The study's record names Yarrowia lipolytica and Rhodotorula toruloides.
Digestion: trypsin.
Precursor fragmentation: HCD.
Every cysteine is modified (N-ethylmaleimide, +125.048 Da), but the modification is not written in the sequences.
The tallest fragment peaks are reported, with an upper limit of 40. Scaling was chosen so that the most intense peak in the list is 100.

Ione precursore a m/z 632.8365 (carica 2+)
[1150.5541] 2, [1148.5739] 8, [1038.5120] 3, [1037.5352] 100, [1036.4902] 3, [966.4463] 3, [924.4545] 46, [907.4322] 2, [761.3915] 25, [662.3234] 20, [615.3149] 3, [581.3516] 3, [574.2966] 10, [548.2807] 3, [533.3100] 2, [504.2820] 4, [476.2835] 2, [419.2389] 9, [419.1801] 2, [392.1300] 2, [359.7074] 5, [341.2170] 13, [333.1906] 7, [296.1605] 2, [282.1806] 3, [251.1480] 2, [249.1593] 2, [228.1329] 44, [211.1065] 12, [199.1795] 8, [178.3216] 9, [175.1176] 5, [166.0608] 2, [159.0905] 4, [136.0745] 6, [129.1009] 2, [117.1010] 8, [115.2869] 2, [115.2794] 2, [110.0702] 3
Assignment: VQLYVNEPFR
Confidence: 99%
PTMs: none
Molecular formula: C59H89N15O16
Error: -2.2 ppm
Explained intensity: 78%
Bonds covered: 7 of 9
Precursor neutral mass: 1263.658 Da
Assigned peaks:
y_1+ 175.12
y_3+ 419.24
y_4+ 548.28
y_5+ 662.32
y_6+ 761.39
y_7+ 924.45
y_8+ 1037.54
b_2+ 228.13
b_3+ 341.22
b_4+ 504.28
y_7-NH3+ 907.43
y_9-NH3+ 1148.57
y_9-H2O++ 574.30
b_2-NH3+ 211.11
a_4+ 476.28
Imm-Y 136.07